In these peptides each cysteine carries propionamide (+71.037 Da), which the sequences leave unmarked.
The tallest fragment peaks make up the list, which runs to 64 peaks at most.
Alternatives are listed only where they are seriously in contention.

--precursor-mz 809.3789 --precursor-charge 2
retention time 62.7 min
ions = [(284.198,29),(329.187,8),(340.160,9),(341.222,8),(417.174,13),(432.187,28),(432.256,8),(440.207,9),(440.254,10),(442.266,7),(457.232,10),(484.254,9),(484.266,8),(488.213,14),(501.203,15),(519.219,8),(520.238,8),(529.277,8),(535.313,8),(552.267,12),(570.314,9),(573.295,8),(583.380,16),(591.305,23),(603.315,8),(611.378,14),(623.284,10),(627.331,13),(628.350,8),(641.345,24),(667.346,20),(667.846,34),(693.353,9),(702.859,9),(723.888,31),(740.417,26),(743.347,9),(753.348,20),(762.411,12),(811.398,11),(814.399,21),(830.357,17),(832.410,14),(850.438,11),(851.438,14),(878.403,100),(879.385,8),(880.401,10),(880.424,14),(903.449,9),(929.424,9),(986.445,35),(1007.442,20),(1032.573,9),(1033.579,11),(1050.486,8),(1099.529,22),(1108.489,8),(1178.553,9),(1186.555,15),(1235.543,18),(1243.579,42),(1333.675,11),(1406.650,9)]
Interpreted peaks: 552.267 -> y_4 | 830.357 -> y_6 +DY | 929.424 -> y_7 +V | 986.445 -> y_8 +G | 1099.529 -> y_9 +L | 1186.555 -> y_10 +S | 1243.579 -> y_11 +G | 1406.650 -> y_12 +Y | 432.187 -> b_5 | 519.219 -> b_6 +S | 743.347 -> y_13-H2O^2+ | 501.203 -> b_6-H2O
Likeliest peptide: GGPYGSLGVDYEFEK (99%)
Formula: C74H104N16O25
Theoretical neutral mass: 1616.7359 Da
Explained intensity: 22%
Cleavages seen: 8 of 14
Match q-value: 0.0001
Measured neutral mass: 1616.743 Da
Cleavage: one end was not made by the enzyme
Order not shown by the fragments: G1-P3, D10-Y11, E12-K15

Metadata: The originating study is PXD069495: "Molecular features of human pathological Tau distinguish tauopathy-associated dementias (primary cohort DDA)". Material from Homo sapiens was analysed. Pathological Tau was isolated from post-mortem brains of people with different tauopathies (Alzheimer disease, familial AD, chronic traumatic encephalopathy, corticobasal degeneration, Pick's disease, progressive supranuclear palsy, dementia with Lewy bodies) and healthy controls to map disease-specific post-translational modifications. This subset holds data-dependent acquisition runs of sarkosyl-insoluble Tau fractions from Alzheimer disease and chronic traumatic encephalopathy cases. Conditions of this sample: material: cerebral cortex; clinical group: Alzheimer disease; extract: sarkosyl-insoluble fraction. Digest: trypsin. MS/MS acquired on timsTOF Pro.